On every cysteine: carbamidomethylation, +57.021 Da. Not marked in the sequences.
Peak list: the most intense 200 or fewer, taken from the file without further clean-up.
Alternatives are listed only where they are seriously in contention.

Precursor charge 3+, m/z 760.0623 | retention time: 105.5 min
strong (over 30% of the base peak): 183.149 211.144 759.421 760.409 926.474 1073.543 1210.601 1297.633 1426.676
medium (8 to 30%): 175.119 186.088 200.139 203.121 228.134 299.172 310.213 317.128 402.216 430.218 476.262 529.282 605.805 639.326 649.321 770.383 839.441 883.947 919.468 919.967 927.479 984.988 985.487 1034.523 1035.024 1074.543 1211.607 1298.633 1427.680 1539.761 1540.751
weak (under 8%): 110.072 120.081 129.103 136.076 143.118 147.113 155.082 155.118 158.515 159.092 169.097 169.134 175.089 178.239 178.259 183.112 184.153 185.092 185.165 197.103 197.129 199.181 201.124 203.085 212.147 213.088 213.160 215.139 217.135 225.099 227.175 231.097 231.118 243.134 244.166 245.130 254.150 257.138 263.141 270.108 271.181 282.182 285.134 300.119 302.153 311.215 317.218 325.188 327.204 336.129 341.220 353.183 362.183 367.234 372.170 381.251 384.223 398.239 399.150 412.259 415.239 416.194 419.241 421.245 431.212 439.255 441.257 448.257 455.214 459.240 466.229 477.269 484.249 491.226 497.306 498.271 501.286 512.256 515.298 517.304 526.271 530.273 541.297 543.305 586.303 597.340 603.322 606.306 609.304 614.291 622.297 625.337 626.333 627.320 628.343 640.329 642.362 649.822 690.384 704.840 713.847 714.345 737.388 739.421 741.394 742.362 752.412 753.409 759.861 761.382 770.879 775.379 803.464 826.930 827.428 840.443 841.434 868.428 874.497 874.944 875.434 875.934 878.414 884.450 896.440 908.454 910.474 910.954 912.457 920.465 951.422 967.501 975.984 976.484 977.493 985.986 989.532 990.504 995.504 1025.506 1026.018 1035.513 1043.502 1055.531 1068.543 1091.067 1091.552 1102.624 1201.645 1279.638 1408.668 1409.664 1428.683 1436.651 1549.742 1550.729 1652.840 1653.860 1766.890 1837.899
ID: PLVMANLIESHFSSLYGPFR - 99%
Mods: none | Elemental formula: C106H160N26O28S | Calculated mass: 2277.1616 Da | Explained intensity: 74% | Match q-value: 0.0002 | Precursor neutral mass: 2277.165 Da | Order not fixed by the main ion series: P18-F19
Matched peaks: immonium H = 110.072; immonium F = 120.081; immonium Y = 136.076; int GP = 155.082; int MA-CO = 175.089; y1 = 175.119; int SL-H2O = 183.112; a2 = 183.149; a2+i = 184.153; int LV-CO = 185.165; int AN = 186.088; int SH-CO = 197.103; int LI-CO = 199.181; int NL-CO = 200.139; int SL = 201.124; int MA = 203.085; int VM-CO = 203.121; b2 = 211.144; b2+i = 212.147; int LV = 213.160; int IE-CO = 215.139; int PF-CO = 217.135; int SH = 225.099; int LI = 227.175; int NL = 228.134; int VM = 231.118; int IE = 243.134; int PF = 245.130; int HF-CO = 257.138; int HF = 285.134; int ANL = 299.172; int VMA = 302.153; b3 = 310.213; b3+i = 311.215; int MAN = 317.128; int NLI = 341.220; int SHF = 372.170; y3-NH3 = 402.216; int ANLI = 412.259; int LVMA = 415.239; int VMAN = 416.194; y3 = 419.241; b4 = 441.257; y4-NH3 = 459.240; y4 = 476.262; y4+i = 477.269; b11²⁺ = 603.322; y10²⁺ = 605.805; y10²⁺+i = 606.306; b6-NH3 = 609.304; y5-NH3 = 622.297; b6 = 626.333; y5 = 639.326; y5+i = 640.329; y11²⁺ = 649.321; y11²⁺+i = 649.822; y12-H2O²⁺ = 704.840; y12²⁺ = 713.847; y12²⁺+i = 714.345; b7 = 739.421; y6 = 752.412; y6+i = 753.409; y13²⁺ = 770.383; y13²⁺+i = 770.879; y14²⁺ = 826.930; y14²⁺+i = 827.428; y7 = 839.441; y7+i = 840.443; y15-H2O²⁺ = 874.944; y15-NH3²⁺ = 875.434; y15-NH3²⁺+i = 875.934; y15²⁺ = 883.947; y15²⁺+i = 884.450; y16-NH3²⁺ = 910.954; y16²⁺ = 919.468; y16²⁺+i = 919.967; y16²⁺+2i = 920.465; y8 = 926.474; y8+i = 927.479; y17-H2O²⁺ = 975.984; y17-H2O²⁺+i = 976.484; y17²⁺ = 984.988; y17²⁺+i = 985.487; y17²⁺+2i = 985.986; y18²⁺ = 1034.523; y18²⁺+i = 1035.024; y9-H2O = 1055.531; y9 = 1073.543; y9+i = 1074.543; y19²⁺ = 1091.067; y10 = 1210.601; y10+i = 1211.607; y11 = 1297.633; y11+i = 1298.633; y12-H2O = 1408.668; y12-H2O+i = 1409.664; y12 = 1426.676; y12+i = 1427.680; y12+2i = 1428.683; y13 = 1539.761; y13+i = 1540.751; y14 = 1652.840; y15 = 1766.890

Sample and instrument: Taxonomy: Moorella thermoacetica ATCC 39073. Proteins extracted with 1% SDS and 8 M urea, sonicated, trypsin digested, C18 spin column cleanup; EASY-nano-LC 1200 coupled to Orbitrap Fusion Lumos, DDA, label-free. Sample details: strain: ATCC 39073. The digesting enzyme was trypsin. Recorded with HCD fragmentation (instrument: Orbitrap Fusion Lumos).